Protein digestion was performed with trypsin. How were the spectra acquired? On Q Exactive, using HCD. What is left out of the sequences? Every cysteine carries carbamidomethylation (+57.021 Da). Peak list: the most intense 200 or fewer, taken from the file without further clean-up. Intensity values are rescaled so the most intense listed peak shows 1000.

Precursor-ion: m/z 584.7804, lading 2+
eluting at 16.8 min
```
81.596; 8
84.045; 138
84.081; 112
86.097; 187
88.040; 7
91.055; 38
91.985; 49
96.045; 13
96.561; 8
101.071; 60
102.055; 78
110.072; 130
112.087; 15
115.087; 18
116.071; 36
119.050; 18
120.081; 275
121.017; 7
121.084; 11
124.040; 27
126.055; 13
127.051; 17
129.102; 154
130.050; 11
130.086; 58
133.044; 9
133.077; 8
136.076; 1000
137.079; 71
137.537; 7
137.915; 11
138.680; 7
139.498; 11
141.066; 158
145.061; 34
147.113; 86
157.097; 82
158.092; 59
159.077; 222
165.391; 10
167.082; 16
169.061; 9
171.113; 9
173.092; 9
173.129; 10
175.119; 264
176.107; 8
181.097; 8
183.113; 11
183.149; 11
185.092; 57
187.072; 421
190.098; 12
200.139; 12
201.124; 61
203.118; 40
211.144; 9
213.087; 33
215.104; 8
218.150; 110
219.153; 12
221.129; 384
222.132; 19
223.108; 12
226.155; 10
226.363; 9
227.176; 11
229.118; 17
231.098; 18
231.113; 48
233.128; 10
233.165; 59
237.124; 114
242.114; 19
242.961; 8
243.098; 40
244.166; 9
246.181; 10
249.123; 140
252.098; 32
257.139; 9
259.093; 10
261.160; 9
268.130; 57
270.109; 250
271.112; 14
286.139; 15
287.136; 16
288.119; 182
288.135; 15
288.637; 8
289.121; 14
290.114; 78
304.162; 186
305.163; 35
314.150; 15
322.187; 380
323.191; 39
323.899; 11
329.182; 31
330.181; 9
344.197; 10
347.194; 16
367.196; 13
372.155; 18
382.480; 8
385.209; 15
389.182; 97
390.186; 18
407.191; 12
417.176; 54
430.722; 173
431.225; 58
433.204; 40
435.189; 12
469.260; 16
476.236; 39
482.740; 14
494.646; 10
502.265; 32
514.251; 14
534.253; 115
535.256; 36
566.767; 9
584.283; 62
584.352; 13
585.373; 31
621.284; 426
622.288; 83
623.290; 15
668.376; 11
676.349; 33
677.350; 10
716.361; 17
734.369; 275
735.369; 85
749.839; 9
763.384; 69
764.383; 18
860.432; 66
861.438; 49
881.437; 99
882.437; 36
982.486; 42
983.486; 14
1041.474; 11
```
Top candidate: GETFLSTEER
Certainty: 0.99
Also possible: none in contention
Modified residues: none | Chemical formula: C49H77N13O20 | Monoisotopic mass: 1167.5408 Da | Explained intensity: 41% | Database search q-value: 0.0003 | Order not shown by the fragments: G1-E2
Ion assignments:
84.045	Imm-E-H2O
86.097	Imm-L/I
102.055	Imm-E
112.087	Imm-R-NH3
120.081	Imm-F
121.084	Imm-F iso1
158.092	y(1)-NH3
159.077	a(2)
169.061	b(2)-H2O
175.119	y(1)
187.072	b(2)
270.109	b(3)-H2O
271.112	b(3)-H2O iso1
287.136	y(2)-NH3
288.119	b(3)
289.121	b(3) iso1
304.162	y(2)
305.163	y(2) iso1
407.191	a(4)
417.176	b(4)-H2O
433.204	y(3)
435.189	b(4)
482.740	y(8)-H2O 2+
534.253	y(4)
535.256	y(4) iso1
621.284	y(5)
622.288	y(5) iso1
623.290	y(5) iso2
716.361	y(6)-H2O
734.369	y(6)
735.369	y(6) iso1
881.437	y(7)
882.437	y(7) iso1
982.486	y(8)
983.486	y(8) iso1